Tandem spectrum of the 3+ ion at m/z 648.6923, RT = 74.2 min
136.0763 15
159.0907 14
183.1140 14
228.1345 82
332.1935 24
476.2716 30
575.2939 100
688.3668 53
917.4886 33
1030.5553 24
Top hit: LNLEPSFILTQLGWNAK
How sure: strong
PTMs: none
Formula: C91H142N22O25
Theoretical neutral mass: 1943.0516 Da
Error: +1.8 ppm
Share of listed intensity explained: 85%
Backbone bonds with an ion: 6 of 16
Precursor neutral mass: 1943.055 Da
Peaks accounted for:
136.0763 15 unassigned
159.0907 14 immonium W
183.1140 14 unassigned
228.1345 82 b2
332.1935 24 y3
476.2716 30 unassigned
575.2939 100 y5
688.3668 53 y6
917.4886 33 y8
1030.5553 24 y9

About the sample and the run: Enzyme used for proteolysis: trypsin. MS instrument: Q Exactive HF | fragmentation: HCD.